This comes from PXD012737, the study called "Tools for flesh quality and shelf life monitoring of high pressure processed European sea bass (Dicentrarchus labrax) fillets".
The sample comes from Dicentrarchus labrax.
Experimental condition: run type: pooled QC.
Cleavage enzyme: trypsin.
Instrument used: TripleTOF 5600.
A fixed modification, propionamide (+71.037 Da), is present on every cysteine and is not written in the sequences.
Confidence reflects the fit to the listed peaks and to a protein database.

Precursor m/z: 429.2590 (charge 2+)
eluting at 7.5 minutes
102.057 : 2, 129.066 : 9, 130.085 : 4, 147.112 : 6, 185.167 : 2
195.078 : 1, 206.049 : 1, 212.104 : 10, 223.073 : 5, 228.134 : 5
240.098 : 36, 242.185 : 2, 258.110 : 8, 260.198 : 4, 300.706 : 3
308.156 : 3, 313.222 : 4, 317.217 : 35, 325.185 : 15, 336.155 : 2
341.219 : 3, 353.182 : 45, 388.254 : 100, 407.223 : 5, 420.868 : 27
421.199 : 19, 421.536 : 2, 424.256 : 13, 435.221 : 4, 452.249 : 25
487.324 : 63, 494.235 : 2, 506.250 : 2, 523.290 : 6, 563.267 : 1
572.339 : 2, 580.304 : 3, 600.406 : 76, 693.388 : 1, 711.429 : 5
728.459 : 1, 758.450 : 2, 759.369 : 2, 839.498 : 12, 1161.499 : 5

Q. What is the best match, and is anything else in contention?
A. EQLVAGLK
Confidence: 0.99

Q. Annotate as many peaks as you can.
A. 102.057 a1; 129.066 internal AG; 130.085 y1-NH3; 147.112 y1; 228.134 internal VAG; 240.098 b2-H2O; 242.185 y2-H2O; 258.110 b2; 260.198 y2; 300.706 y6^2+; 317.217 y3; 341.219 internal QLV; 353.182 b3-H2O; 388.254 y4; 452.249 b4-H2O; 487.324 y5; 523.290 b5-H2O; 580.304 b6-H2O; 600.406 y6; 693.388 b7-H2O; 728.459 y7